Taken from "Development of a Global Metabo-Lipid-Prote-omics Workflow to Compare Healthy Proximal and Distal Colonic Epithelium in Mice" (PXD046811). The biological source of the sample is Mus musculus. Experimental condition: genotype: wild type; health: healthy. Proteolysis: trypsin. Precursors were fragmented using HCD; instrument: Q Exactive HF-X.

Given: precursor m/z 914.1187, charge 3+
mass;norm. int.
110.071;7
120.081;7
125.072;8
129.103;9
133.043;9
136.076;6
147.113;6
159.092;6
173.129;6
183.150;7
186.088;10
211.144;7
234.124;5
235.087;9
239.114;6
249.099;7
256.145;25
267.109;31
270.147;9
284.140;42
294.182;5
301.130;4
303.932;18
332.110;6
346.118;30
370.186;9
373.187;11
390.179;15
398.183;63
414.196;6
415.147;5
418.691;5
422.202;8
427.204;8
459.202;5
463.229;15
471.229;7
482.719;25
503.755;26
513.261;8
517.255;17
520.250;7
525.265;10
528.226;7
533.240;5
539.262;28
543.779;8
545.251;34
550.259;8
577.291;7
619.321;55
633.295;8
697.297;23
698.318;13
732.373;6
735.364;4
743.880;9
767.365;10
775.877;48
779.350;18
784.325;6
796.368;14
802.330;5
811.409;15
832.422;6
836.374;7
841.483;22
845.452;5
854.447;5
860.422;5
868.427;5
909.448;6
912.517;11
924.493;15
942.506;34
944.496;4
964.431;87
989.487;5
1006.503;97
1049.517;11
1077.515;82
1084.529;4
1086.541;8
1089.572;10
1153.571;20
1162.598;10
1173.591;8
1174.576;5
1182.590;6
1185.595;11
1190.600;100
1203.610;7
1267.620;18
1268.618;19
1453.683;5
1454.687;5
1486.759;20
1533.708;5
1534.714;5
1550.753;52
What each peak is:
ion	m/z
b11	1190.600
y8	1006.503
b9	964.431
b10	1077.515
internal PWN	398.183
b6	619.321
y12	1550.753
y12^2	775.877
internal PW	284.140
internal PWNF	545.251
y8-CH4SO	942.506
b2	267.109
internal C(cam)GQ	346.118
b10^2	539.262
y8^2	503.755
internal PW-CO	256.145
b9^2	482.719
y5	697.297
y9	1153.571
y10 13C	1268.618
y10	1267.620
b7	779.350
b7^2	390.179
b4	463.229
y6	796.368
a10	1049.517
internal GQ	186.088
a11	1162.598
y12-NH3^2	767.365
y9-CH4SO	1089.572
y12-CH4SO^2	743.880
imm(C(cam))	133.043
y1-H2O	129.103
y3	422.202
y5-CH4SO	633.295
y4	550.259
y10-CH4SO	1203.610
internal IP	211.144
y9^2	577.291
b2-H2O	249.099
imm(F)	120.081
internal IP-CO	183.150
imm(H)	110.071
b8	836.374
b5	520.250
y7	909.448
y1	147.113
y13^2	832.422
imm(W)	159.092
a2	239.114
y6-CH4SO	732.373
y11 13C	1454.687
internal C(cam)GQI	459.202
y11	1453.683
y4-NH3	533.240
y12-NH3 13C	1534.714
y22^3	868.427
y12-NH3	1533.708
b8^2	418.691
y8-NH3	989.487
y7-CH4SO	845.452
internal WN	301.130
Interpretation: HEPVGVC(cam)GQIIPWNFPLVM(ox)QGW(diox)K (85%)
Modified residues: carbamidomethylation on C7, oxidation on M19 and dioxidation on W22 | Calculated monoisotopic mass: 2739.3301 Da | Mass error: +1.5 ppm | Cleavages seen: 20 of 22 | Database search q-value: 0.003 | Observed mass: 2739.334 Da | Residues whose order the peaks leave open: P3-V4, G21-W22